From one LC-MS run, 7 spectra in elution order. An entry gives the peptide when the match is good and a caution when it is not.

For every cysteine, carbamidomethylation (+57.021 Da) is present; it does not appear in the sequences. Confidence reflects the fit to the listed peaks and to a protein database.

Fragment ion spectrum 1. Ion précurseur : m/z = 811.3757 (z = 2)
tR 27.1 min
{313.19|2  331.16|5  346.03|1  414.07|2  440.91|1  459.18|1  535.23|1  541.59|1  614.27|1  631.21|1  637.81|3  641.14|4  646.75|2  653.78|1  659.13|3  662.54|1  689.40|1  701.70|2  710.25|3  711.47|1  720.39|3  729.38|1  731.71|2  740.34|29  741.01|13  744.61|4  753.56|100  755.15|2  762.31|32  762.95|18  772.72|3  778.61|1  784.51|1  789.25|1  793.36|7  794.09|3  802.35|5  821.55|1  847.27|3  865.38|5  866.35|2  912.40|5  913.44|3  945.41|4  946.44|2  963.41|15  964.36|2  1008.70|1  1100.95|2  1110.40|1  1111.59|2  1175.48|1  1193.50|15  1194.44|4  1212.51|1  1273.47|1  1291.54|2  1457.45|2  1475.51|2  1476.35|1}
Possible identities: {"LSEEAEPRPTT(+79.97)PSK": 0.98}
Precursor error: -1.7 ppm | Share of listed intensity explained: 30% | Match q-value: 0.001 | Precursor neutral mass: 1620.737 Da
Ion assignments:
- 762.31: precursor-H3PO4^2
- 1193.50: b11-H3PO4
- 963.41: y8
- 802.35: precursor-H2O^2
- 912.40: b8
- 865.38: y8-H3PO4
- 331.16: y3
- 945.41: y8-H2O
- 641.14: b6-H2O
- 913.44: b8 isotope
- 659.13: b6
- 710.25: y6
- 964.36: y8 isotope
- 1457.45: b13-H2O
- 1291.54: b11

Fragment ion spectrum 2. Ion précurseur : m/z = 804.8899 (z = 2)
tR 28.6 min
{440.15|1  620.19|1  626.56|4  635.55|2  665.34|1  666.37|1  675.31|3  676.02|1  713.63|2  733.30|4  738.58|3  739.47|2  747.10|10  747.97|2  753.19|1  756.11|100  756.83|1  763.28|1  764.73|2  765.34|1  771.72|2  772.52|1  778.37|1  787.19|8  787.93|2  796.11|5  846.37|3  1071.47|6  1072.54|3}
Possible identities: {"LQES(+79.97)PKLSQANGTR": 0.90}
Precursor error: -1.0 ppm | Share of listed intensity explained: 70% | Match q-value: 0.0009 | Precursor neutral mass: 1607.765 Da
Ion assignments:
- 756.11: precursor-H3PO4^2
- 1071.47: y10
- 733.30: y7
- 846.37: y8
- 675.31: y12-H2O^2
- 1072.54: y10 isotope
- 635.55: y12-H3PO4^2
- 778.37: b7-H3PO4
- 440.15: b4-H3PO4
- 665.34: b6-H3PO4

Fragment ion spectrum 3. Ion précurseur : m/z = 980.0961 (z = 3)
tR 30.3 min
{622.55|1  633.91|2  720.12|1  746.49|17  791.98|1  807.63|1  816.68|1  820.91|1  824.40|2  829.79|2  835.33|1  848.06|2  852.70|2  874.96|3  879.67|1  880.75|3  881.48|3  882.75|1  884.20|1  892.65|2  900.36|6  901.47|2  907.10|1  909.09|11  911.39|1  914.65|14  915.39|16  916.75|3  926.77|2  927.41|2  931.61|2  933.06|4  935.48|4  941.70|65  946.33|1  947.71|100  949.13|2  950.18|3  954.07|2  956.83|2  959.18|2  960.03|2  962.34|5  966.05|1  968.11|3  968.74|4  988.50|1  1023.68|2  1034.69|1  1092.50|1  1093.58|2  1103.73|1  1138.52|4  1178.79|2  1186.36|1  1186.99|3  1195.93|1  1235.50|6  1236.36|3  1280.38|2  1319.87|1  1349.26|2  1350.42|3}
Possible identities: {"LSTS(+79.97)PATRDEAAS(+79.97)PGAKDTSLSSEGNTK": 0.60, "LS(+79.97)TSPATRDEAAS(+79.97)PGAKDTSLSSEGNTK": 0.20, "LST(+79.97)SPATRDEAAS(+79.97)PGAKDTSLSSEGNTK": 0.05}
Too few site-determining ions to place the modification firmly.
Precursor neutral mass: 2937.266 Da
Ion assignments (best match):
- 947.71: precursor-H3PO4^3
- 746.49: y15^2
- 1235.50: y24^2

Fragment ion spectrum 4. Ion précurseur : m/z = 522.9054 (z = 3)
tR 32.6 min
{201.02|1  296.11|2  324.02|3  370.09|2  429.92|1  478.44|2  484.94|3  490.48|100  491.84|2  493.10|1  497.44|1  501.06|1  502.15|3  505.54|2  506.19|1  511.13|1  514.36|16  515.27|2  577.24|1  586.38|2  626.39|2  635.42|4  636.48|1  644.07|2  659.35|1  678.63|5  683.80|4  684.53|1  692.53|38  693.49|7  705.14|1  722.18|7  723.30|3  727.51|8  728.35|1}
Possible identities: {"ISDS(+79.97)ESEELPKPR": 0.70, "ISDSES(+79.97)EELPKPR": 0.25}
Too few site-determining ions to place the modification firmly.
Precursor neutral mass: 1565.694 Da
Ion assignments (best match):
- 490.48: precursor-H3PO4^3
- 514.36: b5-H3PO4
- 727.51: y12^2
- 678.63: y12-H3PO4^2
- 683.80: y11^2
- 478.44: y8^2
- 515.27: b5-H3PO4 isotope

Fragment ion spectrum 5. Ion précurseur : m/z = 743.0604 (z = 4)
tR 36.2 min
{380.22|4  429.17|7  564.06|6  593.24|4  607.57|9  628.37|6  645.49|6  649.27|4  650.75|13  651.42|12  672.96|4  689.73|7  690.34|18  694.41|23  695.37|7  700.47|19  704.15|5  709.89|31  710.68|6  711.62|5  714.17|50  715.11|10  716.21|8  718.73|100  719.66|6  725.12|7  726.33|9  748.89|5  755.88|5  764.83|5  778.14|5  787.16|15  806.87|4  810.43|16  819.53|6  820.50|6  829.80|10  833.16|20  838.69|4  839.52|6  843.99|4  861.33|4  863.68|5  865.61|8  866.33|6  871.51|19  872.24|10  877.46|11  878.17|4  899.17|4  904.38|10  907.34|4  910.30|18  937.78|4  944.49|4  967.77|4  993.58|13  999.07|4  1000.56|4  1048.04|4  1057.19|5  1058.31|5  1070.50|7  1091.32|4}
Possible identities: {"LQDS(+79.97)SDPDTGSEEEVSSRLS(+79.97)PPHSPR": 0.45, "LQDSS(+79.97)DPDTGSEEEVSSRLS(+79.97)PPHSPR": 0.40}
Too few site-determining ions to place the modification firmly.
Precursor neutral mass: 2968.212 Da
Ion assignments (best match):
- 718.73: precursor-H3PO4^4
- 700.47: y12^2
- 910.30: y24^3 or a8
- 690.34: y6
- 787.16: y21^3
- 650.75: y11^2
- 829.80: b16-H3PO4^2 or y14^2
- 726.33: b6
- 607.57: y10^2
- 628.37: b6-H3PO4
- 764.83: y13^2
- 1000.56: b18^2
- 380.22: y7-H3PO4^2

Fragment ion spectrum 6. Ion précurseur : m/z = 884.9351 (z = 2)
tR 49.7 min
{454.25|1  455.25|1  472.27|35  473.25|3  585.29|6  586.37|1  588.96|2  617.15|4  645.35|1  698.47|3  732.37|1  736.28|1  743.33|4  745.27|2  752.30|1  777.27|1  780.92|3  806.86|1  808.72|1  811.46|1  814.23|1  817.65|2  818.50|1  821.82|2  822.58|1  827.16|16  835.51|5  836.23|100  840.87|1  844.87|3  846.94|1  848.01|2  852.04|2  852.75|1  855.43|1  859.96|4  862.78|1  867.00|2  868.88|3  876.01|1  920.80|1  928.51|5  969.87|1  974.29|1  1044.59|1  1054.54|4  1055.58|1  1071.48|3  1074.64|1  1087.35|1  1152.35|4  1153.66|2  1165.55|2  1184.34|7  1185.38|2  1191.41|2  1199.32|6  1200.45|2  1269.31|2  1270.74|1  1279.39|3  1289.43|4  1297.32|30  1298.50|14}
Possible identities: {"(-17.03)-QPASLHGS(+79.97)TELLPLSR": 0.95}
Precursor error: -0.0 ppm | Share of listed intensity explained: 79% | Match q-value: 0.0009 | Precursor neutral mass: 1767.856 Da
Ion assignments:
- 836.23: precursor-H3PO4^2
- 472.27: y4
- 1297.32: b12
- 827.16: y7
- 1298.50: b12 isotope
- 1184.34: b11
- 585.29: y5
- 1199.32: b12-H3PO4
- 928.51: y8
- 617.15: b6
- 1054.54: y10-H3PO4
- 1152.35: y10
- 1289.43: y11
- 743.33: b8-H3PO4
- 1071.48: b10
- 473.25: y4 isotope
- 698.47: y6
- 1279.39: b12-H2O
- 1185.38: b11 isotope
- 1200.45: b12-H3PO4 isotope
- 1055.58: y10-H3PO4 isotope
- 586.37: y5 isotope

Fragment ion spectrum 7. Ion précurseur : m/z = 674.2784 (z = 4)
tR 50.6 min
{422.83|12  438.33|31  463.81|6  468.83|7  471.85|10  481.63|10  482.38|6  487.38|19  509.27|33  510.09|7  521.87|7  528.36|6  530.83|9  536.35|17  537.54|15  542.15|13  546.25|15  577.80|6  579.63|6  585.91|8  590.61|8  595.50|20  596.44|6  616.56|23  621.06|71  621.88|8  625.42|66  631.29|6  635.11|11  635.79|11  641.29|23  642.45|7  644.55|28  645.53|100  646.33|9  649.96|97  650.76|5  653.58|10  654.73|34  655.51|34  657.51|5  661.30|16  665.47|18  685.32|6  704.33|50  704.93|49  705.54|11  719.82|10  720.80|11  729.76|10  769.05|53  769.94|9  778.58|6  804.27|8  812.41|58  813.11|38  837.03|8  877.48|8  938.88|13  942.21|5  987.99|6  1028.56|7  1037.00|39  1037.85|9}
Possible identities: {"GQLHGS(+79.97)S(+79.97)DESEVENEAKDIFSQK": 0.98}
Precursor error: -1.9 ppm | Share of listed intensity explained: 40% | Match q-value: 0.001 | Precursor neutral mass: 2693.084 Da
Ion assignments:
- 649.96: precursor-H3PO4^4
- 812.41: y14^2
- 769.05: y13^2
- 704.33: y12^2
- 1037.00: b18^2
- 654.73: y11^2
- 509.27: y4
- 644.55: b11^2 or b12-H3PO4^2
- 595.50: b11-H3PO4^2
- 487.38: b9-H3PO4^2
- 542.15: y14^3
- 422.83: b8-H3PO4^2
- 471.85: b8^2
- 653.58: b17^3
- 530.83: b10-H3PO4^2
- 510.09: y4 isotope
- 468.83: y8^2
- 987.99: b18-H3PO4^2
- 942.21: b8

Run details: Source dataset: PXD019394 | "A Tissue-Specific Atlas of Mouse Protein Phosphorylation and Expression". Biological source: Mus musculus. Sample conditions: run type: fraction series; material: testis; extract: phosphopeptides, SCX-IMAC enrichment; fraction: 8. Digestion protease: trypsin. Which instrument and fragmentation? LTQ Orbitrap and CID. Fragment m/z values are accurate only to about 0.5.